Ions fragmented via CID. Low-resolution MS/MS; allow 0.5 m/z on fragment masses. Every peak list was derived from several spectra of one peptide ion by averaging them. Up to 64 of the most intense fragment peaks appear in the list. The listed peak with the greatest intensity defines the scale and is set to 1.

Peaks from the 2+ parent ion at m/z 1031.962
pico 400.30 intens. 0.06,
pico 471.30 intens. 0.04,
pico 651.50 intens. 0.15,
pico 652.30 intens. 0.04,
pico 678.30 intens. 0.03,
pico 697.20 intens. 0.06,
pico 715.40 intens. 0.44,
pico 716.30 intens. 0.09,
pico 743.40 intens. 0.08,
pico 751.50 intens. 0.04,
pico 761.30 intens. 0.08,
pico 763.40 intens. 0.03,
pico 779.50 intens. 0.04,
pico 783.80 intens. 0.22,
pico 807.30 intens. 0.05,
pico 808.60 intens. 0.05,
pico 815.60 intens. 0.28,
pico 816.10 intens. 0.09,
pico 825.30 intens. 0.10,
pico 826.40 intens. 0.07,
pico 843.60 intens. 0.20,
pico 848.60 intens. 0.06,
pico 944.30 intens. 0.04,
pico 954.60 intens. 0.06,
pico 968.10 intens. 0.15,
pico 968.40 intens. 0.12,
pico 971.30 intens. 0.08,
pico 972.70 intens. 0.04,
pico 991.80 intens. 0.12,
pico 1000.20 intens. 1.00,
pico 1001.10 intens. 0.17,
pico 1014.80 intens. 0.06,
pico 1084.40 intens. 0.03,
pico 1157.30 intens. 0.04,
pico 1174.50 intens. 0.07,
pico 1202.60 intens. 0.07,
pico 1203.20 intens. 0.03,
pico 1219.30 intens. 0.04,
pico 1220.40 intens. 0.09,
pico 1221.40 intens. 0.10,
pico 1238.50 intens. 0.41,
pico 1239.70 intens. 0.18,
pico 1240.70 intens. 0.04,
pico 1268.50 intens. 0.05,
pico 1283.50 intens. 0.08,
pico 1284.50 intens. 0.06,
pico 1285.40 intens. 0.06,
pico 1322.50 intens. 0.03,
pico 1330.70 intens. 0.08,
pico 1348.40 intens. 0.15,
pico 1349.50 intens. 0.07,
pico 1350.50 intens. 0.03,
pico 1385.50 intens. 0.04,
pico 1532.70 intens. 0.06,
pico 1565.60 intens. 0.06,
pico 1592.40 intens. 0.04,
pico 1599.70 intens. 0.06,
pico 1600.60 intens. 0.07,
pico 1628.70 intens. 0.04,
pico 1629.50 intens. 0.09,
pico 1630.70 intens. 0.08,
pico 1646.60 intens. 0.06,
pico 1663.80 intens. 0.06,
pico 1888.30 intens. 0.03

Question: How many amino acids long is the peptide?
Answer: The peptide has 18 residues.

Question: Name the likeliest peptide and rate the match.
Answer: TGM(ox)QPM(ox)M(ox)PGLQQPM(ox)APQR
P(correct): 0.99

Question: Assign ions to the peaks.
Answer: {"400.30": "y3", "471.30": "y4", "678.30": "b6", "697.20": "y6-H2O", "715.40": "y6", "716.30": "y6 isotope", "807.30": "b7-H2O", "815.60": "y14++", "825.30": "b7 or y7-H2O", "843.60": "y7", "971.30": "y8", "1084.40": "y9", "1220.40": "b11", "1221.40": "y11-NH3", "1238.50": "y11", "1239.70": "y11 isotope", "1348.40": "b12", "1349.50": "b12 isotope", "1385.50": "y12", "1532.70": "y13", "1592.40": "b14", "1629.50": "y14", "1630.70": "y14 isotope", "1646.60": "b15-NH3", "1663.80": "b15"}

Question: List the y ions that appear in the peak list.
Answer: y3, y4, y6, y7, y8, y9, y11, y12, y13 and y14.